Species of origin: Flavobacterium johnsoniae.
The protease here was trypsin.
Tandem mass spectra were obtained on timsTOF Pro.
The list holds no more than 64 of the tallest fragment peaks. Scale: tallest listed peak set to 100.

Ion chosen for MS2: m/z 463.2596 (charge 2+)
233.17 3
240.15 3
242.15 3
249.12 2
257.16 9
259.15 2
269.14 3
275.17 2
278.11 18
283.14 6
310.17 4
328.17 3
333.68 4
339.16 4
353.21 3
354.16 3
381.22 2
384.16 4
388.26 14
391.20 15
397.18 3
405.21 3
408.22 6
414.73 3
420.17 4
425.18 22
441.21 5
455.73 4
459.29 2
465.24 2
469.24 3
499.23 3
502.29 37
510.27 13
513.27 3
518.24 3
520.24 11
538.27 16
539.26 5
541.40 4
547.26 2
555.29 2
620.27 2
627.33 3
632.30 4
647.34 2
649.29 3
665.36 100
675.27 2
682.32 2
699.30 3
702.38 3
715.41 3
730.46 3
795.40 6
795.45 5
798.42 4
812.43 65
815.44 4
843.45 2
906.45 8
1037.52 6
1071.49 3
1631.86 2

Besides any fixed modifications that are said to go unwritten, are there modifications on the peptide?
No, none.

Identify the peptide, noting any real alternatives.
IFYNIQK 99%

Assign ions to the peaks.
a(2) 233.17 | int IQ 242.15 | y(2)-18 257.16 | y(2) 275.17 | int YN 278.11 | y(3) 388.26 | int FYN 425.18 | y(4) 502.29 | a(4) 510.27 | b(4) 538.27 | y(5) 665.36 | y(6)-17 795.40 | y(6) 812.43

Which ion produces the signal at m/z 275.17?
m/z 275.17 = y(2); the last 2 residues (QK), charge 1+.

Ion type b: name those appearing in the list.
b4.

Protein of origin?
N-acetyl-alpha-D-glucosaminyl L-malate synthase BshA (SAMN05444388_10250, A0A1M5IEC5), residues 220 to 226; number of other genes with the same peptide: 1.

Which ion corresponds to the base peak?
The signal at m/z 665.36 is annotated y(5): the last 5 residues (YNIQK), charge 1+.